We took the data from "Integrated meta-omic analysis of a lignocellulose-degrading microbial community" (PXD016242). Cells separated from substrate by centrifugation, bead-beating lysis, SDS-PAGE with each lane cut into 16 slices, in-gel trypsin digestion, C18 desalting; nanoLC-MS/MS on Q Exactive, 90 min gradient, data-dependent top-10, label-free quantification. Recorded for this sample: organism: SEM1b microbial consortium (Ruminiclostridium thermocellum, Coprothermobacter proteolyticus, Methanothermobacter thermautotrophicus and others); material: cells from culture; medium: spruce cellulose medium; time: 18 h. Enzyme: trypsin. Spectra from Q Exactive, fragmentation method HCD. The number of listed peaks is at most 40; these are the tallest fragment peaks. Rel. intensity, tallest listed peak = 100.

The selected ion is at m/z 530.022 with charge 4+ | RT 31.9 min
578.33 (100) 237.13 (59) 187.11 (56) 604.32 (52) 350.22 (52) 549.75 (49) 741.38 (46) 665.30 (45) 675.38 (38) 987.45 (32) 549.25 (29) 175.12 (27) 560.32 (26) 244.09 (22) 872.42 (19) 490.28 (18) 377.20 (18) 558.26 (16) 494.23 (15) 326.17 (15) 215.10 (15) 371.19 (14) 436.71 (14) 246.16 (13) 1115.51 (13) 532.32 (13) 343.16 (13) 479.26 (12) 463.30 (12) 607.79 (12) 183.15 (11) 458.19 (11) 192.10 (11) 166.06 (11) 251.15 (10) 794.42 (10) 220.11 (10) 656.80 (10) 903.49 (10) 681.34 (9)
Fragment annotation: y1 +R (175.12) | y2 +A (246.16) | y3 +M (377.20) | y4 +L (490.28) | y5 +N (604.32) | y6 +H (741.38) | y6^2 (371.19) | y7 +M (872.42) | y7^2 (436.71) | y8 +D (987.45) | y8^2 (494.23) | y9 +Q (1115.51) | y9^2 (558.26) | y10^2 +V (607.79) | y11^2 +D (665.30) | b2 +VH (237.13) | b3 +L (350.22) | b4 +I (463.30) | b5 +D (578.33) | b6 +P (675.38) | b8 +LD (903.49) | y9-H2O^2 (549.25) | y9-NH3^2 (549.75) | y11-NH3^2 (656.80) | b5-H2O (560.32) | DV-CO internal (187.11) | DV internal (215.10) | QD internal (244.09) | HL internal (251.15) | IDP internal (326.17) | DVQ internal (343.16) | DVQD internal (458.19) | HLID internal (479.26)
Assignment: VHLIDPLDVQDMHNLMAR [very strong, 99%]
PTMs: none; Chemical formula: C91H149N27O27S2; Bonds covered: 16 of 17; Protein: UDP-N-acetylglucosamine 2-epimerase (non-hydrolyzing) (Cthe_2601, A3DIM2); Location: 262-279; Measured neutral mass: 2116.059 Da; Order taken from the database: V1-H2